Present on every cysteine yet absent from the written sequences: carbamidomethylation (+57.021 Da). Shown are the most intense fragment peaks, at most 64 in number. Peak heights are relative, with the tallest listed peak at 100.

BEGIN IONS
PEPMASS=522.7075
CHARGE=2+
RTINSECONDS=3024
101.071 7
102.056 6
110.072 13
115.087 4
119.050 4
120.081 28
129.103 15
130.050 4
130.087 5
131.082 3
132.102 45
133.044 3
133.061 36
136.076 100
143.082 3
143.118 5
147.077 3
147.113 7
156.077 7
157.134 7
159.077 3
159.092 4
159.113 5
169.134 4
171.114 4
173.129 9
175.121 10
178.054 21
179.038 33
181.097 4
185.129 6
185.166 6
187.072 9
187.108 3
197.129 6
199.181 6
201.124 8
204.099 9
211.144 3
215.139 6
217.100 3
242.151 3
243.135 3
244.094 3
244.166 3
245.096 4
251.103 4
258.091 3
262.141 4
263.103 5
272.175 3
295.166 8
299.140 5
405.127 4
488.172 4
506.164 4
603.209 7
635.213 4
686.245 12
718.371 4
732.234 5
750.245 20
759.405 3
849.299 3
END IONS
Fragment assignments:
| m/z | ion |
|---|---|
| 132.102 | y1 +L |
| 295.166 | y2 +Y |
| 245.096 | b2 +M(+15.99)P |
| 405.127 | b3 +C |
| 635.213 | b5 +TE |
| 750.245 | b6 +D |
| 181.097 | b2-CH4SO |
| 686.245 | b6-CH4SO |
| 732.234 | b6-H2O |
| 217.100 | a2 |
| 603.209 | internal PCTED |
| 102.056 | imm E |
| 133.044 | imm C(cam) |
| 136.076 | imm Y |
Putative IDs:
1. M(+15.99)PCTEDYL | very high, 99%
Chemical formula: C43H65N9O17S2
Share of listed intensity explained: 39%
Cleavages seen: 5 of 7
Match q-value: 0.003
Organism: Bos taurus
Order not shown by the fragments: M1-P2, T4-E5

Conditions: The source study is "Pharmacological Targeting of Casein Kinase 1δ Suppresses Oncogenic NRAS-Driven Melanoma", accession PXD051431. Derived from Homo sapiens. Sample details: strain: SK-MEL-103; material: cells; treatment: bait: empty vector (FLAG-S); extract: tandem affinity purification (anti-FLAG then S-protein). Protease for the digest: trypsin. Instrument: Q Exactive, HCD.